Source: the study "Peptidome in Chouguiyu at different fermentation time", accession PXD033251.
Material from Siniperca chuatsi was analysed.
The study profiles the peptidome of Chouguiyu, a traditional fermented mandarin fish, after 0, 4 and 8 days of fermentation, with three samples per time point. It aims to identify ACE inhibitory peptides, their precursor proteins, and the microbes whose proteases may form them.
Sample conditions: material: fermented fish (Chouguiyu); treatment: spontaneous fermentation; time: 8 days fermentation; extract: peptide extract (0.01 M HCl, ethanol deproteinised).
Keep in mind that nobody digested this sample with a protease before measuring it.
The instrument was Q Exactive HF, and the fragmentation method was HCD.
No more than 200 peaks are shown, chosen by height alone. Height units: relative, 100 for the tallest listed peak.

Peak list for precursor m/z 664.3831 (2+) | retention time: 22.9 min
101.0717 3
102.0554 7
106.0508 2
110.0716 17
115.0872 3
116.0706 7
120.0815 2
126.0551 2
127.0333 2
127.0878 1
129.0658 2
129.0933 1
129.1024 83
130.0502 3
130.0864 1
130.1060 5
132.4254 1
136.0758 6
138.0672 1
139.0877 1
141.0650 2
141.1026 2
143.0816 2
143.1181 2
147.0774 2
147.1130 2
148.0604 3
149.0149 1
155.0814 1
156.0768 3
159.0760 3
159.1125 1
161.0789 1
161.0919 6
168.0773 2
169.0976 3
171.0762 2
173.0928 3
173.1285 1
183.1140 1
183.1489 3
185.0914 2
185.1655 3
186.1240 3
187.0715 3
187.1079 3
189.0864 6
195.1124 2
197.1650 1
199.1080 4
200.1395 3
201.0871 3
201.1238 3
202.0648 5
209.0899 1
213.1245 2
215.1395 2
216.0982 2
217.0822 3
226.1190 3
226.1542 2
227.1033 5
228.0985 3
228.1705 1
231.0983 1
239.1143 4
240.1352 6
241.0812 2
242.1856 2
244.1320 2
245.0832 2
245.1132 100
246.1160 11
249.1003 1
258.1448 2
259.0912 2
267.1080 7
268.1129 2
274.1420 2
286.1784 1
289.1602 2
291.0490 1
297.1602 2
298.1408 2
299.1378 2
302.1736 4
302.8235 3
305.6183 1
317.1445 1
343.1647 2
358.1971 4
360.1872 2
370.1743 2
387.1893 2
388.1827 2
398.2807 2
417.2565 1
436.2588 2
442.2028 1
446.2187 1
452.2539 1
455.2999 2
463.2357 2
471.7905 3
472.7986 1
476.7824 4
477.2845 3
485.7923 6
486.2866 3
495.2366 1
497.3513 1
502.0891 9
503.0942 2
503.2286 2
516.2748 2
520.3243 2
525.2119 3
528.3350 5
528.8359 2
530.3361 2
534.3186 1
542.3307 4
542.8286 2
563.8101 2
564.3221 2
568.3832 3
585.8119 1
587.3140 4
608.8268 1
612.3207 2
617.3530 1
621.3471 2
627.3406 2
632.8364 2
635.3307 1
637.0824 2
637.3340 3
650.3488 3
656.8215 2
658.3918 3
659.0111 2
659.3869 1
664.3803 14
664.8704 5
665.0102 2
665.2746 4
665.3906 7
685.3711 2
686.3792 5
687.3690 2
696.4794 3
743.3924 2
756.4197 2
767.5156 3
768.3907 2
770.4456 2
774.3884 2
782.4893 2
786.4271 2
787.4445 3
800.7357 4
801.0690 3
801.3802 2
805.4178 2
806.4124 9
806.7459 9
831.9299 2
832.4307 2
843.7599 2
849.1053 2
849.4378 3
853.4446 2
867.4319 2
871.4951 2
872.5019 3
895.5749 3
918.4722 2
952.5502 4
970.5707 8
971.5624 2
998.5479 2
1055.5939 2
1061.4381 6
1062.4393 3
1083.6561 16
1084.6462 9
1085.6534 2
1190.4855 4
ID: STGAAKAVGKVIPE
Match probability: 99%
Elemental formula: C58H102N16O19 | Calculated monoisotopic mass: 1326.7507 Da | Share of listed intensity explained: 33% | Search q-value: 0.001 | Protein match: Glyceraldehyde-3-phosphate dehydrogenase (D7RF66) | Residues: 208-221 | Neutral mass: 1326.752 Da | Order not fixed by the main ion series: S1-T2, G3-A4
Annotation: 245.1132 is y2, 1083.6561 is b12, 664.3803 is prec^2+, 246.1160 is y2 iso1, 970.5707 is b11, 102.0554 is Imm-E, 161.0919 is a2, 189.0864 is b2, 485.7923 is b11^2+, 686.3792 is b8, 227.1033 is y2-H2O, 542.3307 is b12^2+, 476.7824 is b11-H2O^2+, 952.5502 is b11-H2O, 358.1971 is y3, 587.3140 is b7, 228.0985 is b3-H2O, 658.3918 is a8, 477.2845 is b11-H2O^2+ iso1, 130.0502 is y1-H2O, 148.0604 is y1, 872.5019 is b10 iso1, 871.4951 is b10, 743.3924 is b9, 516.2748 is b6, 360.1872 is a5, 388.1827 is b5, 299.1378 is b4-H2O, 436.2588 is b10^2+, 370.1743 is b5-H2O, 171.0762 is b2-H2O, 542.8286 is b12^2+ iso1, 317.1445 is b4